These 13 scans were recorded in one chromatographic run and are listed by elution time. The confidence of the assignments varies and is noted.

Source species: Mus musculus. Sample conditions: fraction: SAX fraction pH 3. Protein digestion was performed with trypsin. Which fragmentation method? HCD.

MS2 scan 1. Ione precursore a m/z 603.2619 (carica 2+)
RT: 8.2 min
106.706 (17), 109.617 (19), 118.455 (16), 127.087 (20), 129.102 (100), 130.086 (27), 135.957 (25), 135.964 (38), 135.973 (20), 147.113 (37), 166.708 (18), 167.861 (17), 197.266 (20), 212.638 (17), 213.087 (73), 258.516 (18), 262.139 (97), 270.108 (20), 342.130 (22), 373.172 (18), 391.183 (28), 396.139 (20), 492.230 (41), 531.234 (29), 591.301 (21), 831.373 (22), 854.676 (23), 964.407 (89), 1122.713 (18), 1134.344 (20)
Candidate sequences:
1) SGPDEEVTEDK [firm, 99%]
Error: -0.2 ppm | Stretches of unproven order: S1-G2, D4-E6
Peak identities:
129.102: y1-18
130.086: y1-17
147.113: y1
213.087: int PD
262.139: y2
270.108: int GPD
342.130: int PDE
373.172: y3-18
391.183: y3
492.230: y4
531.234: y9^2
591.301: y5
831.373: y7-18
964.407: y8

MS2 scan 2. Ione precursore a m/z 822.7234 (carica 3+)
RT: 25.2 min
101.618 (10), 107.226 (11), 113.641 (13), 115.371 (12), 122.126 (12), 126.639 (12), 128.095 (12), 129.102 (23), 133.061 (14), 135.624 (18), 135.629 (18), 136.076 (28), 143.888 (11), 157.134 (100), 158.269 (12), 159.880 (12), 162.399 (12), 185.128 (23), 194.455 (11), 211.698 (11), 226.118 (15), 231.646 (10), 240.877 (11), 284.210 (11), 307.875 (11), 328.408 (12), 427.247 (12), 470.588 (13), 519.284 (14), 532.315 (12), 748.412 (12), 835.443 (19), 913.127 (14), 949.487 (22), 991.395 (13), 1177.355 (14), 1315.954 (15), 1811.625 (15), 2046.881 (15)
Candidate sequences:
1) AIEPQKEEADENYNSVNTRMK [tentative, 60%]
Peak identities:
129.102: y1-18
136.076: imm Y
157.134: a2
185.128: b2
748.412: y6
835.443: y7
949.487: y8

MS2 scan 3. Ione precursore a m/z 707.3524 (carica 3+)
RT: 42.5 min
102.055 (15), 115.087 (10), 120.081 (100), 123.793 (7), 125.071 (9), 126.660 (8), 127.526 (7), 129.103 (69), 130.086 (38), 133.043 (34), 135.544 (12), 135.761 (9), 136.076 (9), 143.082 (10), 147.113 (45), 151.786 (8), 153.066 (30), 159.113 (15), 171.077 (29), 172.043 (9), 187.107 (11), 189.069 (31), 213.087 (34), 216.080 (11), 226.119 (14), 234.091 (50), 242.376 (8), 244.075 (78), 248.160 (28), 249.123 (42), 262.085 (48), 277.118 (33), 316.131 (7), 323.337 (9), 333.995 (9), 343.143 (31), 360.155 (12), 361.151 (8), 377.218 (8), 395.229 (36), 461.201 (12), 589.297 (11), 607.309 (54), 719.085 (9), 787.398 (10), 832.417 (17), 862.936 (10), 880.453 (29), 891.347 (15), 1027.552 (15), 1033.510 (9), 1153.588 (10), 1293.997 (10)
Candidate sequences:
1) C(cam)TVSVETRLNQPQPDFTK [good, 90%]
Error: -0.7 ppm | Stretches of unproven order: C1-T2, S4-V5, E6-Q11, P12-Q13, P14-D15
Peak identities:
102.055: imm E
120.081: imm F
129.103: y1-18
130.086: y1-17
133.043: a1
147.113: y1
159.113: int VS-28
187.107: int VS
213.087: int PD
226.119: int QP
234.091: a2
244.075: b2-18
248.160: y2
249.123: int FT
262.085: b2
343.143: b3-18
360.155: int PDF
361.151: b3
377.218: y3-18
395.229: y3
461.201: int PDFT
589.297: y5-18
607.309: y5
787.398: y13^2
832.417: y7
880.453: y15^2

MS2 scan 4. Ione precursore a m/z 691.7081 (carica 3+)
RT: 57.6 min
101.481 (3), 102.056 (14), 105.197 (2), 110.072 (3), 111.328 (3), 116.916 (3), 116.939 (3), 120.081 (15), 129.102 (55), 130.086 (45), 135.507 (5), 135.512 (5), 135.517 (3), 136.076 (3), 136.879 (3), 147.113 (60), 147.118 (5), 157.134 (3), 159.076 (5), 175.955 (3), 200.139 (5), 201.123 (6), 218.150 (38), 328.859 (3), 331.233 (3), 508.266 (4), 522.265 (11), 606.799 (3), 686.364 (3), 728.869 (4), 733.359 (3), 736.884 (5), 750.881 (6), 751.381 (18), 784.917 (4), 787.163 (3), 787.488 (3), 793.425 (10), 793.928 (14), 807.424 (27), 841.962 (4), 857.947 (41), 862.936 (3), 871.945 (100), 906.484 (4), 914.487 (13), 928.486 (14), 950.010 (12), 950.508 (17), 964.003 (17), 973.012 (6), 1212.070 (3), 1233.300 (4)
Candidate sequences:
1) ASSEVERQRWVTALELAK [good, 90%]
Error: +0.5 ppm | Stretches of unproven order: A1-S2, S3-R9, W10-A13
Peak identities:
102.056: imm E
129.102: y1-18
130.086: y1-17
147.113: y1
159.076: b2
200.139: y2-18
201.123: y2-17
218.150: y2
331.233: y3
522.265: b9^2
750.881: b13^2
807.424: b14^2
862.936: b15-18^2
871.945: b15^2
928.486: b16^2
964.003: b17^2

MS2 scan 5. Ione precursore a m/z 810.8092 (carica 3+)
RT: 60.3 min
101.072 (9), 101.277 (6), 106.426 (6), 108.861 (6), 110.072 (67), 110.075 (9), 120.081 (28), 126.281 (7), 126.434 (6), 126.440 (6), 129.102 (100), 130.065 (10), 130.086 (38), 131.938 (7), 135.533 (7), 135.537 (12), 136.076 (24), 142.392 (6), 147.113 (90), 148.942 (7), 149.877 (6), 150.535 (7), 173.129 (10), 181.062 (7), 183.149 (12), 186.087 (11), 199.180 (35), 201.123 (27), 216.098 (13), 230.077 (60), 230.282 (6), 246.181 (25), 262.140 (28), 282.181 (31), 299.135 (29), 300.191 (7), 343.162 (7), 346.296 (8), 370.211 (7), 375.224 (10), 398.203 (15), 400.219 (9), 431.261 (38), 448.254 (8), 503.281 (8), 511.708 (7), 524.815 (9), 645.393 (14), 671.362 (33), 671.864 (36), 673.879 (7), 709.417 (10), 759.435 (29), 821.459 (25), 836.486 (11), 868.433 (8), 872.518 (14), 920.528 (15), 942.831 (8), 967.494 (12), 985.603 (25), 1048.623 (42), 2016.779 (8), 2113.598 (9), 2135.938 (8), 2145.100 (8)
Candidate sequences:
1) LSVIHRDVKPSNVLINTLGQVK [firm, 99%]
Error: -2.5 ppm | Stretches of unproven order: L1-S2, I4-D7, P10-N12, T17-L18, G19-Q20
Peak identities:
101.072: imm Q
110.072: imm H
129.102: y1-18
130.086: y1-17
147.113: y1
173.129: a2
186.087: int GQ
201.123: b2
216.098: int NT
246.181: y2
282.181: b3-18
299.135: int PSN
300.191: b3
398.203: int PSNV
400.219: int TLGQ
431.261: y4
524.815: b9^2
645.393: y6
673.879: b12^2
759.435: y7
821.459: b7
872.518: y8
920.528: b8
985.603: y9
1048.623: b9

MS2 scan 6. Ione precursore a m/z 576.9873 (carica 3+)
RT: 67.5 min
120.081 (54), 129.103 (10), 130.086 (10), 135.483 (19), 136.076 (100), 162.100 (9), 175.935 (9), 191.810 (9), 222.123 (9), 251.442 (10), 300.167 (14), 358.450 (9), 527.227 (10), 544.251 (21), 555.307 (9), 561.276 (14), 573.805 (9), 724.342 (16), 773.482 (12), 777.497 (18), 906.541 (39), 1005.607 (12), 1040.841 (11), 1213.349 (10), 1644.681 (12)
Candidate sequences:
1) KGNFNYVEFTRILK [good, 90%]
Error: +2.4 ppm | Stretches of unproven order: K1-N3, F4-N5, F9-K14
Peak identities:
120.081: imm F
129.103: y1-18
130.086: y1-17
136.076: imm Y
300.167: b3
544.251: b5-17
561.276: b5
724.342: b6
777.497: y6
906.541: y7
1005.607: y8

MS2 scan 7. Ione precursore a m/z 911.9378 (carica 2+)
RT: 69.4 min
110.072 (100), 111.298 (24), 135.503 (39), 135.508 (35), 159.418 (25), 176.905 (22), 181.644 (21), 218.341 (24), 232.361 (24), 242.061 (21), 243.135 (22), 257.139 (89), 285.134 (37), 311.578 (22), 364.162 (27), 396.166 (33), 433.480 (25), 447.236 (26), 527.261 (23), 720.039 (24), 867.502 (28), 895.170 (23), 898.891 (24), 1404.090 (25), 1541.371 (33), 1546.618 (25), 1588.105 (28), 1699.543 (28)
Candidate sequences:
1) HFELVFM(ox)VMPEHYK [speculative, 30%]
2) HFELVFMVM(ox)PEHYK [speculative, 30%]
Peak identities (top candidate):
110.072: imm H
257.139: a2
285.134: b2
364.162: int PEH
396.166: b3-18
447.236: y3
527.261: b4

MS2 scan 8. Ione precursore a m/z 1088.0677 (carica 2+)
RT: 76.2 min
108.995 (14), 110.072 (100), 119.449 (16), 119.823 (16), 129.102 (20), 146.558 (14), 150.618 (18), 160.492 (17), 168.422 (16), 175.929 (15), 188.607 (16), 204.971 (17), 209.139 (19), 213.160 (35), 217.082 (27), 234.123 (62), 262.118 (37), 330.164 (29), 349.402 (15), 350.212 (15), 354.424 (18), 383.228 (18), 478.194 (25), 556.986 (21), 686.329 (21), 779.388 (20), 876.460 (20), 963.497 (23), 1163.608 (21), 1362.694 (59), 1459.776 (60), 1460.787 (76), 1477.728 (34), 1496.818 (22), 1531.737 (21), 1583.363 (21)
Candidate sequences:
1) VLSELGVDAQSLSAMEIREK [good, 90%]
Error: -2.0 ppm | Stretches of unproven order: V1-L2, S3-V7, A9-Q10, S11-L12, A14-K20
Peak identities:
129.102: y1-18
213.160: b2
876.460: y7
963.497: y8
1163.608: y10
1362.694: y12
1477.728: y13

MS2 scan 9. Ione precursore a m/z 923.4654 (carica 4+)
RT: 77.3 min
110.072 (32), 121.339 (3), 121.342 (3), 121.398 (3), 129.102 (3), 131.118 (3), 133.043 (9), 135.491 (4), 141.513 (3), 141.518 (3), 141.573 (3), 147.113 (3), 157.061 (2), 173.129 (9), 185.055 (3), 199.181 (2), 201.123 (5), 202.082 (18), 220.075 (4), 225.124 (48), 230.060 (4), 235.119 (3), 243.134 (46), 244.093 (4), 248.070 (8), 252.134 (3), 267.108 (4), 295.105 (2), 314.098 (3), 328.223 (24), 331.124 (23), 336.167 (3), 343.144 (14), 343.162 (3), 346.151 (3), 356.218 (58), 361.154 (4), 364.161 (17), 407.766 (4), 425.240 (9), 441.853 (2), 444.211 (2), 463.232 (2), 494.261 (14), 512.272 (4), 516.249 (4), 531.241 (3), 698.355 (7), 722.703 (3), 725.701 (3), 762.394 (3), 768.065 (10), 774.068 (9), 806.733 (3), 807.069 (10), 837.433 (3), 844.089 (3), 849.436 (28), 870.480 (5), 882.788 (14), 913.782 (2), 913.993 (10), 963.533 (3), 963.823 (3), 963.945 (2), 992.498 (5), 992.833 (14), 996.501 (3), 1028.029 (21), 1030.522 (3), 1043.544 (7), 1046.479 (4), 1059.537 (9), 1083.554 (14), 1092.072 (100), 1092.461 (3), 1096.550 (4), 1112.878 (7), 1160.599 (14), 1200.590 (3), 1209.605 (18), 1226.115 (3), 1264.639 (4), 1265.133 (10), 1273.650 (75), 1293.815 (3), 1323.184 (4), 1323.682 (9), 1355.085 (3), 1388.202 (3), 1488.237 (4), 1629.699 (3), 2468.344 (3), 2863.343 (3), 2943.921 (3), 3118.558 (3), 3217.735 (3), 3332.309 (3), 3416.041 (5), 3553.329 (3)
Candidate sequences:
1) (ac)-SLIC(cam)SISNEVPEHPC(cam)VSPVSNHVYERRLIEK [good, 90%]
Error: +0.8 ppm | Stretches of unproven order: S1-L2, S5-I6, S7-E9, P11-E12, P18-E25, R26-E30
Peak identities:
110.072: imm H
129.102: y1-18
133.043: imm C(cam)
147.113: y1
173.129: int SI-28
201.123: int SI
202.082: int SN
220.075: int C(cam)S-28
225.124: b2-18
230.060: int C(cam)S-18
235.119: int HP
243.134: b2
244.093: int NE
248.070: int C(cam)S
267.108: int EH
328.223: a3
331.124: int SNE
343.144: int IC(cam)S-18
343.162: int NEV
346.151: int PEH-18
356.218: b3
361.154: int IC(cam)S
364.161: int PEH
407.766: y6^2
444.211: int ISNE
463.232: int VPEH
516.249: b4
698.355: b6-18
774.068: y19^3
849.436: y21^3
870.480: y14^2
913.993: y15^2
963.533: y16^2
992.498: y25^3
992.833: y25^3 M+1
1043.544: y17^2
1046.479: b9
1083.554: y18-17^2
1092.072: y18^2
1160.599: y19^2
1264.639: y21-18^2
1265.133: y21-17^2
1273.650: y21^2
1323.184: y22^2
1323.682: y22^2 M+1
1488.237: y25^2

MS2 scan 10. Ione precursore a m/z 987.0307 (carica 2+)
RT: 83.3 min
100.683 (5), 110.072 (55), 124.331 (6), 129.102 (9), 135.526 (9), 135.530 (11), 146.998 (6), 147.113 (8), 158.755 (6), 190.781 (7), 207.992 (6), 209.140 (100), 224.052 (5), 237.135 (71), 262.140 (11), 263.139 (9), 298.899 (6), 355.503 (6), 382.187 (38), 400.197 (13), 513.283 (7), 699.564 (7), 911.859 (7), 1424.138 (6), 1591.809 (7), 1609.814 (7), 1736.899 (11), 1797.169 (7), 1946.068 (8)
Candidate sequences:
1) HVYLVTELMRGGELLDK [good, 90%]
Error: +0.8 ppm | Stretches of unproven order: H1-V2, V5-L15
Peak identities:
110.072: imm H
129.102: y1-18
147.113: y1
209.140: a2
237.135: b2
262.140: y2
263.139: int VY
382.187: b3-18
400.197: b3
513.283: b4

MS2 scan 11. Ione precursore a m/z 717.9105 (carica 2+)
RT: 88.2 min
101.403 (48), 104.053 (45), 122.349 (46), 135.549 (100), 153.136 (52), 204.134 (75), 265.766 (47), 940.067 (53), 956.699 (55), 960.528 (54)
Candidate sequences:
1) FTLLALRDLGMGK [tentative, 60%]
Peak identities:
104.053: imm M
204.134: y2
960.528: y9

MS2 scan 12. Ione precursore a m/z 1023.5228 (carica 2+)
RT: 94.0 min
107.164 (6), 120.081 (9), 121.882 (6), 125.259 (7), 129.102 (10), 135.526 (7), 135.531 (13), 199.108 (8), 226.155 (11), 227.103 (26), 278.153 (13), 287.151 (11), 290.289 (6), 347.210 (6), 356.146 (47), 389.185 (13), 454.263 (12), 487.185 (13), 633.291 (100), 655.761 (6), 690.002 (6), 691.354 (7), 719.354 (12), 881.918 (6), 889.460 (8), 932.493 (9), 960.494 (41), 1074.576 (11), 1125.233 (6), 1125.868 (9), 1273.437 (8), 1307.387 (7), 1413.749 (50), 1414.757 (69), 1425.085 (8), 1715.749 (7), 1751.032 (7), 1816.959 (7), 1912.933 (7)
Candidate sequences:
1) (ac)-MFRIEGLAPKLDPEEMK [good, 90%]
Error: -0.7 ppm | Stretches of unproven order: M1-E5, G6-L7, P9-D12, P13-E15, M16-K17
Peak identities:
120.081: imm F
129.102: y1-18
278.153: y2
356.146: int PEE
389.185: y3-18
454.263: int PKLD
487.185: int PEEM
633.291: y5
691.354: a5
719.354: b5
889.460: b7
960.494: b8
1413.749: b12
1414.757: b12 M+1

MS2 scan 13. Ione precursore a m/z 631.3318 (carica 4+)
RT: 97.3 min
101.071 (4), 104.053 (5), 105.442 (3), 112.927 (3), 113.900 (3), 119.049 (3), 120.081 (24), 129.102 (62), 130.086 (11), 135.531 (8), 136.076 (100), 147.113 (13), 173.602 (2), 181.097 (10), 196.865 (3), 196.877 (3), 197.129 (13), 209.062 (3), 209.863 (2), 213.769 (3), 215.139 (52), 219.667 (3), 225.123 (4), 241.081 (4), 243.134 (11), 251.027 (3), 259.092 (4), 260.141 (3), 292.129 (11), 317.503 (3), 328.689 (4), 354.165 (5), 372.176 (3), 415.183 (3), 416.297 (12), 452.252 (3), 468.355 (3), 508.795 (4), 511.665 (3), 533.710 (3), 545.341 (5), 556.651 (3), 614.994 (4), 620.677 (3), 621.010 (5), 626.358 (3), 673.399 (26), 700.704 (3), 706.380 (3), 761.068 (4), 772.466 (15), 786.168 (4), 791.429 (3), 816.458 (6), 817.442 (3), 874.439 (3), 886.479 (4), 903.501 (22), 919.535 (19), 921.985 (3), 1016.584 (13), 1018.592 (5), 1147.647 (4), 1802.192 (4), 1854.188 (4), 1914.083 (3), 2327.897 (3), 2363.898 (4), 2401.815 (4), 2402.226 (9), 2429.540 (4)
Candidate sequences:
1) ELYQEAREC(cam)LTLLSQRLGSQK [good, 90%]
Error: +0.9 ppm | Stretches of unproven order: E1-L2, Q4-E5, A6-L12, Q15-Q20
Peak identities:
101.071: imm Q
129.102: y1-18
130.086: y1-17
136.076: imm Y
147.113: y1
215.139: a2
225.123: b2-18
243.134: b2
292.129: int YQ
452.252: y8^2
508.795: y9^2
620.677: y16^3
621.010: y16^3 M+1
706.380: y18^3
816.458: y7
886.479: y8-17
903.501: y8
921.985: y16-17^2
1016.584: y9